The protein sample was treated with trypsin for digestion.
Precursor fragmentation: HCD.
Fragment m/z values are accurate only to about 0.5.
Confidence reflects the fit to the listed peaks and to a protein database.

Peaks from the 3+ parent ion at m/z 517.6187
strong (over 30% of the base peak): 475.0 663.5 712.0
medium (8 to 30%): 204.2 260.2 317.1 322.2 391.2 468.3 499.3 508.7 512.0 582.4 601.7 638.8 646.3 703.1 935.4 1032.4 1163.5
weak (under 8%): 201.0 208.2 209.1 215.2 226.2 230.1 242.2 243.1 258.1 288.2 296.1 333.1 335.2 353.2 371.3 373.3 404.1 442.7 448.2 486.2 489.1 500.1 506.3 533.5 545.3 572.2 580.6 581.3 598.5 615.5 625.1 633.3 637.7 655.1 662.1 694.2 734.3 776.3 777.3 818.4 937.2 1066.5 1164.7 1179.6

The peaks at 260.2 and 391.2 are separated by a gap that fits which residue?
Taking the difference yields 131.0, in agreement with methionine (M), residue mass 131.0.

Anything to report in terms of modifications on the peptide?
No modifications to list.

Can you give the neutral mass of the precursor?
That works out to 1549.834 Da: (m/z − 1.00728) × 3.

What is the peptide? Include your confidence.
KPPYRFEIEMLK (99%)

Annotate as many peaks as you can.
208.2 = b2-18; 226.2 = b2; 242.2 = y2-18; 260.2 = y2; 317.1 = y5^2; 322.2 = b5^2; 391.2 = y3; 468.3 = b4-18; 475.0 = y11^3; 486.2 = b4; 512.0 = parent-18^3; 533.5 = y8^2; 633.3 = y5; 646.3 = b10^2; 663.5 = y10^2; 703.1 = b11^2 or y11-18^2; 712.0 = y11^2

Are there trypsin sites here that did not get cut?
The missed-cleavage count is 1, with no cut after R5.

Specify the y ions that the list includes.
y2, y3, y5, y8, y10 and y11.

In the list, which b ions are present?
b2, b4, b5 and b10.